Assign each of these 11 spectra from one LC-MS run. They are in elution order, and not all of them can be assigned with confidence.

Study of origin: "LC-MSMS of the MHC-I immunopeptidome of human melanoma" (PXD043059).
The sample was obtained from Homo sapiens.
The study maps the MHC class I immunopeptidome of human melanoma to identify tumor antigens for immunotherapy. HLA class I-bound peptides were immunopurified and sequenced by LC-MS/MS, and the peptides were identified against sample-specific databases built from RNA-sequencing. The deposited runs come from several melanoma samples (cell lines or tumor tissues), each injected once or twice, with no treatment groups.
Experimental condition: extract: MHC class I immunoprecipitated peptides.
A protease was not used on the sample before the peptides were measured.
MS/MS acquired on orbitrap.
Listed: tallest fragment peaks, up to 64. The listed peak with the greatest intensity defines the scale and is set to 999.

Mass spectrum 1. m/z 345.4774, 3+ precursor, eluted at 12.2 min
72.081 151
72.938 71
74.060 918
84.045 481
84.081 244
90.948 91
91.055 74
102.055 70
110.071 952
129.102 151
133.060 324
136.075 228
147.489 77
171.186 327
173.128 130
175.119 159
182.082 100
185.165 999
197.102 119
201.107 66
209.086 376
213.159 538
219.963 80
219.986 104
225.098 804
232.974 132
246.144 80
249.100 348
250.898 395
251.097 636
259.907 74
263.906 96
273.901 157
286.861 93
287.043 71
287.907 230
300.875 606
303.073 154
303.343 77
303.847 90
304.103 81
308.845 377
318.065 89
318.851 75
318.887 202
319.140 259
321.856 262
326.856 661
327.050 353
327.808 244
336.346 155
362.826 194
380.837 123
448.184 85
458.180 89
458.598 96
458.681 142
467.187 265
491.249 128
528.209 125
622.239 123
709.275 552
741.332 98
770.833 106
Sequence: TSHSSSEHY
How sure: fairly confident
PTMs: none
Elemental formula: C42H59N13O18
Monoisotopic mass: 1033.4101 Da
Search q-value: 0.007
Precursor neutral mass: 1033.410 Da
Order taken from the database: S2-H3
Peak assignments:
a1	74.060
immonium E-H2O	84.045
immonium E	102.055
immonium H	110.071
immonium Y	136.075
y1	182.082
y2	319.140
y3	448.184
y8-H2O^2	458.180
y8^2	467.187
y5	622.239
y6	709.275

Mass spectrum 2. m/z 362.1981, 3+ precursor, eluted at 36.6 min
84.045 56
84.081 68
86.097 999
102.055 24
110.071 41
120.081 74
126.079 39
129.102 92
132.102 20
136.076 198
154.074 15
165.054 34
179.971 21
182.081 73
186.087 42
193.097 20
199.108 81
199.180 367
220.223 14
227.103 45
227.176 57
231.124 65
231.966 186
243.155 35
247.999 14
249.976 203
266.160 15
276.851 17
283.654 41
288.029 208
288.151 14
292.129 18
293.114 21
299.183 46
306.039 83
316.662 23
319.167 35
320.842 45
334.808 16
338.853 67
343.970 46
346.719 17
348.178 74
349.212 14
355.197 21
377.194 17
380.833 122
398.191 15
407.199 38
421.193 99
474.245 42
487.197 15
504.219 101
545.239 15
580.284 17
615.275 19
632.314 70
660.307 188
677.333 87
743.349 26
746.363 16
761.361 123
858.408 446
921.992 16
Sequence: LLPEKHGQY
How sure: fairly confident
PTMs: none
Elemental formula: C50H77N13O14
Monoisotopic mass: 1083.5713 Da
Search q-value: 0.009
Precursor neutral mass: 1083.572 Da
Order taken from the database: H6-Q8
Peak assignments:
immonium E-H2O	84.045
immonium K-NH3	84.081
immonium L/I	86.097
immonium E	102.055
immonium H	110.071
immonium Y	136.076
y1	182.081
GQ internal	186.087
PE-CO internal	199.108
a2	199.180
PE internal	227.103
b2	227.176
KH internal	266.160
y2-H2O	292.129
y2-NH3	293.114
y5^2	316.662
PEK internal	355.197
y7-NH3^2	421.193
y4-NH3	487.197
y4	504.219
y5	632.314
PEKHGQ internal	677.333
y6-H2O	743.349
y6	761.361
y7	858.408

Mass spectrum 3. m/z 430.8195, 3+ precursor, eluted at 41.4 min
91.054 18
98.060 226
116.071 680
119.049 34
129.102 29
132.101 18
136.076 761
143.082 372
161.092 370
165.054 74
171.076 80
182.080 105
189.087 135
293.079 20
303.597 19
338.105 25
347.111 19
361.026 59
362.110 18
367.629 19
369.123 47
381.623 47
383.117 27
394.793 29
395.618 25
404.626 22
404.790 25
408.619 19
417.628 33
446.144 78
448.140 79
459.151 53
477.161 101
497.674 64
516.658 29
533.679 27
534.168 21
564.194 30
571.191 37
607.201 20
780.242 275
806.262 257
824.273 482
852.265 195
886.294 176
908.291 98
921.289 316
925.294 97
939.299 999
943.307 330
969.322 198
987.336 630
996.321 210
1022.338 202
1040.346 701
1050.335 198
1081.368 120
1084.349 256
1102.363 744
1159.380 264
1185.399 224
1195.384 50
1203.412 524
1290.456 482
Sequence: no reliable match
Precursor neutral mass: 1289.437 Da

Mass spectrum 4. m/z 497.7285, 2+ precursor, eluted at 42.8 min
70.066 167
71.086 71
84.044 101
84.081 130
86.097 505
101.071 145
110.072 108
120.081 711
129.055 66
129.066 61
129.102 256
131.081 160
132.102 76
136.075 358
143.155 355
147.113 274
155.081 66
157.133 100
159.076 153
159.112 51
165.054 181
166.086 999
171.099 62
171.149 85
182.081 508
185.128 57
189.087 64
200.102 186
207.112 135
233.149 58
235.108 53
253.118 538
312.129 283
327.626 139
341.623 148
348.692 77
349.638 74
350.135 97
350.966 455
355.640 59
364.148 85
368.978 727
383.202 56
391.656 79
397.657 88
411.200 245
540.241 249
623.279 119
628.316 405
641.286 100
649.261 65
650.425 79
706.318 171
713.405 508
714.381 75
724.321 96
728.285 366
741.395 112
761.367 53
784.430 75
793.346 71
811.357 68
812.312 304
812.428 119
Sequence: SSHVETTSF
How sure: confident
PTMs: none
Elemental formula: C42H63N11O17
Monoisotopic mass: 993.4403 Da
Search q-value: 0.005
Precursor neutral mass: 993.442 Da
Order taken from the database: S1-H3
Peak assignments:
immonium E-H2O	84.044
immonium H	110.072
immonium F	120.081
y1	166.086
y2-H2O	235.108
y2	253.118
b3	312.129
a4	383.202
b4	411.200
b5	540.241
b6-H2O	623.279
b6	641.286
b7-H2O	724.321
b8-H2O	811.357

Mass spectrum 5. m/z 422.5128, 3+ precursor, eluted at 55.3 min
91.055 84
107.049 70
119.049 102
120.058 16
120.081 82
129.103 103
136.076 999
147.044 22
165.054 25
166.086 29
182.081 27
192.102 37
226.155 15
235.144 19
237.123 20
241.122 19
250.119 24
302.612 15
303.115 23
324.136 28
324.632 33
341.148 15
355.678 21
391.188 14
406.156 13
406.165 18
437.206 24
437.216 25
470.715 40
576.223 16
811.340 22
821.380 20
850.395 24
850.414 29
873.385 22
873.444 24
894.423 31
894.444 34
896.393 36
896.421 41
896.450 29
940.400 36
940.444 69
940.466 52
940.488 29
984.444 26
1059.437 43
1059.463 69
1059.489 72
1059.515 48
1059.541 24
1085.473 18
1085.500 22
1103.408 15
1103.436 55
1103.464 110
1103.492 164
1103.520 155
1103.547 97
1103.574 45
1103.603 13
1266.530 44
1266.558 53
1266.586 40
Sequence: no confident match
Precursor neutral mass: 1264.517 Da

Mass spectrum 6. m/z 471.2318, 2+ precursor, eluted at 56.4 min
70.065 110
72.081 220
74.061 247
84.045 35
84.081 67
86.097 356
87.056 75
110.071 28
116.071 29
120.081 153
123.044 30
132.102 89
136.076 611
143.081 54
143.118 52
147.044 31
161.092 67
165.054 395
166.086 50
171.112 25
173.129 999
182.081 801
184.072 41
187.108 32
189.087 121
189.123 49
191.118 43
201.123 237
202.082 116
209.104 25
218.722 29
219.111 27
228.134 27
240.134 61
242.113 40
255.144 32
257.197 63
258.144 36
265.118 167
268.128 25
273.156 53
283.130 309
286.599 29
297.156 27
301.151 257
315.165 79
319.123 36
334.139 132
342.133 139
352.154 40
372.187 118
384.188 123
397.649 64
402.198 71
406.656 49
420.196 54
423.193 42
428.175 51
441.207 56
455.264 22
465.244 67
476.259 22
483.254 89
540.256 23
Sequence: SINSVASTY
How sure: fairly confident
PTMs: none
Elemental formula: C40H64N10O16
Monoisotopic mass: 940.4502 Da
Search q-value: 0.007
Precursor neutral mass: 940.449 Da
Order taken from the database: S1-I2, V5-S7
Peak assignments:
immonium V	72.081
immonium T	74.061
immonium L/I	86.097
immonium N	87.056
immonium Y	136.076
VA-CO internal	143.118
ST-CO internal	161.092
VA internal	171.112
a2	173.129
y1	182.081
NS-H2O internal	184.072
SV internal	187.108
ST internal	189.087
b2	201.123
NS internal	202.082
IN internal	228.134
SVA-H2O internal	240.134
SVA internal	258.144
y2-H2O	265.118
y2	283.130
b3-H2O	297.156
NSV internal	301.151
b3	315.165
y3-H2O	352.154
NSVA internal	372.187
b4-H2O	384.188
b4	402.198
y4-H2O	423.193
b5-H2O	483.254

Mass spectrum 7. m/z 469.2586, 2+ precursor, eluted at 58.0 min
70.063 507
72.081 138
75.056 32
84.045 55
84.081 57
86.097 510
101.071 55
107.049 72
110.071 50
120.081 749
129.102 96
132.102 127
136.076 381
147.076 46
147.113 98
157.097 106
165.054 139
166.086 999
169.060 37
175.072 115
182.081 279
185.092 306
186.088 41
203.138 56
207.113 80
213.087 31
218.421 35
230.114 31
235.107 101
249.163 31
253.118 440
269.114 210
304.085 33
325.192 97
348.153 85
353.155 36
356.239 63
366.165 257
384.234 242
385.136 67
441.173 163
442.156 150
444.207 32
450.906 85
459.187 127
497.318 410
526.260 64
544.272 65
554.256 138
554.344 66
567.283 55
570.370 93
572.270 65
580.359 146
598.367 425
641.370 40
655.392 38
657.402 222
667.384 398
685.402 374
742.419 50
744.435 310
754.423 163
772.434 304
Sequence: RQVLTSSF
How sure: fairly confident
PTMs: none
Elemental formula: C41H68N12O13
Monoisotopic mass: 936.5029 Da
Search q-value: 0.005
Precursor neutral mass: 936.503 Da
Order taken from the database: R1-V3
Peak assignments:
immonium V	72.081
immonium Q-NH3	84.045
immonium L/I	86.097
immonium Q	101.071
immonium F	120.081
SS-CO internal	147.076
y1	166.086
SS internal	175.072
y2-H2O	235.107
b4^2	249.163
y2	253.118
a3	356.239
b3	384.234
b4	497.318
a5	570.370
b5-H2O	580.359
b5	598.367
a6	657.402
b6-H2O	667.384
b6	685.402
a7	744.435
b7-H2O	754.423
b7	772.434

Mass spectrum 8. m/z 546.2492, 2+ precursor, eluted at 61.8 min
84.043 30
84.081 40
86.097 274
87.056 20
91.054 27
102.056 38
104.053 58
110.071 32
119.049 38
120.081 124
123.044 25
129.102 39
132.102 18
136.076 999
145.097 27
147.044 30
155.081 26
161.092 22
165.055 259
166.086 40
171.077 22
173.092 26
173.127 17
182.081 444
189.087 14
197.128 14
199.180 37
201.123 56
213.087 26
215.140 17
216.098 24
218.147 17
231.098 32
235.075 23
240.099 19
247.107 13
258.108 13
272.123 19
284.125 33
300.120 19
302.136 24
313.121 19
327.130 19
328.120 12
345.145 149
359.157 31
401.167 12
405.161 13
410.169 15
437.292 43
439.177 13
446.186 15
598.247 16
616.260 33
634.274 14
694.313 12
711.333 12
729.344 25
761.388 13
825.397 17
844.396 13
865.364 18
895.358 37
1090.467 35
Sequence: TSTEQSLYY
How sure: fairly confident
PTMs: none
Elemental formula: C48H70N10O19
Monoisotopic mass: 1090.4819 Da
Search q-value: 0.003
Precursor neutral mass: 1090.484 Da
Order taken from the database: T1-S2, T3-S6
Peak assignments:
immonium E-H2O	84.043
immonium L/I	86.097
immonium E	102.056
immonium Y	136.076
a2	161.092
b2-H2O	171.077
SL-CO internal	173.127
y1	182.081
b2	189.087
SL internal	201.123
TE-H2O internal	213.087
QS internal	216.098
TE internal	231.098
EQ-H2O internal	240.099
EQ internal	258.108
b3-H2O	272.123
y2	345.145
TEQ internal	359.157
b4-H2O	401.167
STEQ internal	446.186
b6-H2O	616.260
b6	634.274
b7-H2O	729.344

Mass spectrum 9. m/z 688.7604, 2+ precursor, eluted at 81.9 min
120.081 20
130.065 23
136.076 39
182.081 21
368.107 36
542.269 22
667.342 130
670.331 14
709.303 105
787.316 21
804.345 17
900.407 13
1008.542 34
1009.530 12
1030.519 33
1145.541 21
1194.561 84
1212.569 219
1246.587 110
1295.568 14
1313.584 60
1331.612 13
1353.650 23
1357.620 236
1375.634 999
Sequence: unknown
Precursor neutral mass: 1375.506 Da

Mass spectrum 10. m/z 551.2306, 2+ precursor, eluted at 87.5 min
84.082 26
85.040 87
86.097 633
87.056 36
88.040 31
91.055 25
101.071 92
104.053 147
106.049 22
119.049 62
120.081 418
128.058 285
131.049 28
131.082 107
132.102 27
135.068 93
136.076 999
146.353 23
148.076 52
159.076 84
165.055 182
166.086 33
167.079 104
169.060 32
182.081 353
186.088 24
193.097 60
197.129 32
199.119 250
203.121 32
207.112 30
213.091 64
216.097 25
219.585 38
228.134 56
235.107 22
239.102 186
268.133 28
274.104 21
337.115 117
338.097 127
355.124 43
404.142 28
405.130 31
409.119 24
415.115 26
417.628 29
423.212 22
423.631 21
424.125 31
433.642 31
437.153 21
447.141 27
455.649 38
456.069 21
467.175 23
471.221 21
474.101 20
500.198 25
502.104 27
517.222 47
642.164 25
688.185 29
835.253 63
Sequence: no peptide assigned
Precursor neutral mass: 1100.447 Da

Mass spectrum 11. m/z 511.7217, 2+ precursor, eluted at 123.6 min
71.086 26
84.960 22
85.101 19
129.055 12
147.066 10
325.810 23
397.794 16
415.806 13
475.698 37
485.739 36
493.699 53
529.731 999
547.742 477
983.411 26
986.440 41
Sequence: unassigned
Precursor neutral mass: 1021.429 Da